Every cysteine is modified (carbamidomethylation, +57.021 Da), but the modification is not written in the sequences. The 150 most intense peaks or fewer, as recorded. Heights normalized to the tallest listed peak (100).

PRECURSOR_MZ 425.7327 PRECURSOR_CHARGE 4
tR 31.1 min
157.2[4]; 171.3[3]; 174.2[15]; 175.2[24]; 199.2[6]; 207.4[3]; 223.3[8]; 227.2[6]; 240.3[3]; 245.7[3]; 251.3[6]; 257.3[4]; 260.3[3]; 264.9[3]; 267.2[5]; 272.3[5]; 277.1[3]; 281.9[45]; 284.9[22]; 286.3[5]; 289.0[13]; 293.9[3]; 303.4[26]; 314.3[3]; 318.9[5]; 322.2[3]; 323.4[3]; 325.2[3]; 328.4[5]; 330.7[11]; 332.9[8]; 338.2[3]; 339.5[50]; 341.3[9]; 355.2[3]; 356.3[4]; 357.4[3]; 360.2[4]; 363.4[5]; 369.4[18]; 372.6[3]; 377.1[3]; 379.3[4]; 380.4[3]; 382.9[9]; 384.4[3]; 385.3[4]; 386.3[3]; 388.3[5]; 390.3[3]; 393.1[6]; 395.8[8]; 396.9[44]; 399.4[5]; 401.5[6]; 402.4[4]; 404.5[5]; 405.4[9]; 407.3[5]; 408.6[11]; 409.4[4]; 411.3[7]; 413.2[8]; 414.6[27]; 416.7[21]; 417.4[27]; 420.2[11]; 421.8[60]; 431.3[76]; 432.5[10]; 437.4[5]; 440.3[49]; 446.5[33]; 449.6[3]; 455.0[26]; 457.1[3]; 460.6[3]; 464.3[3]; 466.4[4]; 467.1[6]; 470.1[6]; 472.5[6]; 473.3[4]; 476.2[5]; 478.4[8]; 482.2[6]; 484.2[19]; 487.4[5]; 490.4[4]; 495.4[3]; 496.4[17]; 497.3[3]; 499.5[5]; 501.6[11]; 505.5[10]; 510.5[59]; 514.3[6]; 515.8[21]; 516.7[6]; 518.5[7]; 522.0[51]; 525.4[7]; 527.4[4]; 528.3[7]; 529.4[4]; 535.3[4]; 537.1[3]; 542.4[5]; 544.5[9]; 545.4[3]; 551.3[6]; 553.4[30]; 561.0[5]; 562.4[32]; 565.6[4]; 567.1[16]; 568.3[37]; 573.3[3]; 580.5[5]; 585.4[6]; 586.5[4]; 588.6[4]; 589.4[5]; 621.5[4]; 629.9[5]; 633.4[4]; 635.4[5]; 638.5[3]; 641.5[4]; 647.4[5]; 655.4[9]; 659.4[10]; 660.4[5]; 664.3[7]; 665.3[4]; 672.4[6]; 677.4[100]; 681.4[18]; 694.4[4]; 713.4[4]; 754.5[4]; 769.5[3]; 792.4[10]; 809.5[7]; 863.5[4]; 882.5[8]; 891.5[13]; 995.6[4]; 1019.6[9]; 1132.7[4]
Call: HIRQEQVQLHQQR 0.99
Chemical formula: C71H118N28O21; Theoretical neutral mass: 1698.9026 Da; Cleavages seen: 11 of 12; Source protein: Dystrophin (DMD, A0A6J0TE40); Location: 282-294; Species: Pogona vitticeps
Identified fragments: y_1 at 175.2, y_2 at 303.4, y_3 at 431.3, y_4 at 568.3, y_4++ at 284.9, y_5 at 681.4, y_6 at 809.5, y_6++ at 405.4, y_7++ at 455.0, y_11+++ at 484.2, y_12+++ at 522.0, b_2 at 251.3, b_3 at 407.3, b_4 at 535.3, b_6 at 792.4, b_6++ at 396.9, b_7 at 891.5, b_7++ at 446.5, b_8 at 1019.6, b_8++ at 510.5, b_9 at 1132.7, b_9++ at 567.1, y_3-H2O at 413.2, b_8-H2O++ at 501.6, a_2 at 223.3, y_3 isotope at 432.5

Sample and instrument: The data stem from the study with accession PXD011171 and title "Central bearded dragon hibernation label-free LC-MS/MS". Species of origin: Pogona vitticeps. The enzyme used for digestion was trypsin. Data acquired on Orbitrap Fusion Lumos. Fragment tolerance: 0.5 m/z.